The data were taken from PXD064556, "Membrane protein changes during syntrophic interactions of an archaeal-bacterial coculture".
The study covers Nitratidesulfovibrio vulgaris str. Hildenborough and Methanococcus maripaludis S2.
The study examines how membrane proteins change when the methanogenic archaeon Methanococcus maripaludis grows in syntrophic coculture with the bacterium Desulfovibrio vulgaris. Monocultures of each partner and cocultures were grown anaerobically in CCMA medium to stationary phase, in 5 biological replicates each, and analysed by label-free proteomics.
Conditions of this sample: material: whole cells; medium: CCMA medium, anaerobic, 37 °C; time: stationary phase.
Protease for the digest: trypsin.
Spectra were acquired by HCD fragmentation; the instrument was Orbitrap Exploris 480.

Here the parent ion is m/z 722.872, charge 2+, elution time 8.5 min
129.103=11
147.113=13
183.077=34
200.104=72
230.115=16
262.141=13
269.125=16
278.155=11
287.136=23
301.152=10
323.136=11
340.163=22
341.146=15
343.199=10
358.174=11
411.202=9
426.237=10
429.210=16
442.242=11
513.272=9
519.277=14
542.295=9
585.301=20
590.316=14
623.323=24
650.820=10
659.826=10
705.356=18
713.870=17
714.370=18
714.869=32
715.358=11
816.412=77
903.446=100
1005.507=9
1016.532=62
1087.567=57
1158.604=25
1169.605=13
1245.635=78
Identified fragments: 147.113 -> y1, 262.141 -> y2, 519.277 -> y4, 590.316 -> y5, 816.412 -> y7, 903.446 -> y8, 1016.532 -> y9, 1087.567 -> y10, 1158.604 -> y11, 1245.635 -> y12, 623.323 -> y12^2+, 200.104 -> b2, 287.136 -> b3, 358.174 -> b4, 429.210 -> b5, 542.295 -> b6, 129.103 -> y1-H2O, 183.077 -> b2-NH3, 269.125 -> b3-H2O, 340.163 -> b4-H2O, 341.146 -> b4-NH3, 411.202 -> b5-H2O, 713.870 -> prec-H2O^2+, 230.115 -> SAA internal, 343.199 -> SAAL internal, 426.237 -> PEAK internal, 714.370 -> prec-H2O^2+ isotope
Best match: AQSAALSPEAKEDK
Confidence in the match: near certain
Chemical formula: C60H101N17O24; Calculated mass: 1443.7205 Da; Matched intensity: 82%; Bonds covered: 10 of 13; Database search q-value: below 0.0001; From protein: Outer membrane protein OmpH, putative (DVU_2370, Q729I1); Stretches of unproven order: A1-Q2, P8-E9, K11-E12